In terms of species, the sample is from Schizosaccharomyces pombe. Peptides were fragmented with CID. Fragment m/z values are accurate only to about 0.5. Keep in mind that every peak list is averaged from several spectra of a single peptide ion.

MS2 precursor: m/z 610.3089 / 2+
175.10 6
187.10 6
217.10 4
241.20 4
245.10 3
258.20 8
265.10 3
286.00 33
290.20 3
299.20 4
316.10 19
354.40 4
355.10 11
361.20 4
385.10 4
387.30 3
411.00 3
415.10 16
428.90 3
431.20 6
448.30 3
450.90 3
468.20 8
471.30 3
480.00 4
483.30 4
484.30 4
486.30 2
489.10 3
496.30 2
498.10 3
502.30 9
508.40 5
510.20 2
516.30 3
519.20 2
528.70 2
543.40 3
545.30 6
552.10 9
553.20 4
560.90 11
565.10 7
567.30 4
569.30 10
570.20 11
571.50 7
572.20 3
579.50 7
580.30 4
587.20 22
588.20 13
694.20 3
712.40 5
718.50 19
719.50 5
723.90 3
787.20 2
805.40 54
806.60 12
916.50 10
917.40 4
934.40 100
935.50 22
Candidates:
  VWESLPFADR	0.99
Modifications: none
Chemical formula: C57H82N14O16
Monoisotopic mass: 1218.6033 Da
Explained intensity: 63%
Cleavages seen: 8 of 9
Protein match: Probable delta-1-pyrroline-5-carboxylate dehydrogenase (SPBC24C6.04, O74766)
Position in protein: 96-105
Protein's organism: Schizosaccharomyces pombe
Residues whose order the peaks leave open: L5-P6
Ion assignments: y(1)+ at 175.10; a(2)+ at 258.20; b(2)+ at 286.00; y(2)+ at 290.20; y(3)+ at 361.20; a(3)+ at 387.30; b(3)+ at 415.10; y(8)++ at 468.20; b(4)-H2O+ at 484.30; b(4)+ at 502.30; y(4)+ at 508.40; y(9)++ at 560.90; y(5)-H2O+ or a(5)+ at 587.20; b(6)+ at 712.40; y(6)+ at 718.50; y(6)+ iso1 at 719.50; y(7)+ at 805.40; y(7)+ iso1 at 806.60; y(8)-H2O+ at 916.50; y(8)+ at 934.40; y(8)+ iso1 at 935.50